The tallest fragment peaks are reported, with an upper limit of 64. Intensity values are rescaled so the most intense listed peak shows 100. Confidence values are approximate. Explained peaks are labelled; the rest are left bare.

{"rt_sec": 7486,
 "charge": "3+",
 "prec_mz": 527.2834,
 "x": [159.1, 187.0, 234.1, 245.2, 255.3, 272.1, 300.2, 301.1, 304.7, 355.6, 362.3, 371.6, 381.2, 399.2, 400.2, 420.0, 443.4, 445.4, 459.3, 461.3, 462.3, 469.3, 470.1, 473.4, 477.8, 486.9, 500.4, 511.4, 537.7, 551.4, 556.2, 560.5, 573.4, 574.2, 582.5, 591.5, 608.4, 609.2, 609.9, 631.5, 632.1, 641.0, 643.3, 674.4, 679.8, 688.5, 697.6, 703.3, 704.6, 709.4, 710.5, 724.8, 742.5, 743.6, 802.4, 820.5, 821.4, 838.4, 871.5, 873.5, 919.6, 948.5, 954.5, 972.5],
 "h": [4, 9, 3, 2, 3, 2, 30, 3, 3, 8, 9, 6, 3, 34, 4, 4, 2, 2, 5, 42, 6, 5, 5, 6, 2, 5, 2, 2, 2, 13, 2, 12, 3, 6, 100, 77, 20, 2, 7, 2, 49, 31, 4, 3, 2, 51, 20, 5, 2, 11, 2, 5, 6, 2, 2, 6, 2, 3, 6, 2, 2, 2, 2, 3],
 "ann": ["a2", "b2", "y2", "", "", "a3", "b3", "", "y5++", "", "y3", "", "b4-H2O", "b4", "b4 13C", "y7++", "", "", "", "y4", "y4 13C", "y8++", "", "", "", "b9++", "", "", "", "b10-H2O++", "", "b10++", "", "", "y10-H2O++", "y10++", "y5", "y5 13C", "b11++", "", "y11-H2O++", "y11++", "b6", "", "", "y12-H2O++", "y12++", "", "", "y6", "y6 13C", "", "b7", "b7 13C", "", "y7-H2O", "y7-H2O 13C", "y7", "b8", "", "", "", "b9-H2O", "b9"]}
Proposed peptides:
* DALVPFVETFVKTN 99%
PTMs: none; Mass error: -0.6 ppm; Bonds covered: 10 of 13; Taxon: Schizosaccharomyces pombe; Precursor neutral mass: 1578.828 Da; Order not shown by the fragments: D1-A2, P5-F6, T13-N14

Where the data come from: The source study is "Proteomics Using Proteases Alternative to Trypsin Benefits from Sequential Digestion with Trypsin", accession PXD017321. The sample was prepared from Schizosaccharomyces pombe OY26. Fragment spectra were generated by CID and measured on LTQ Orbitrap Elite. Fragment tolerance: 0.5 m/z.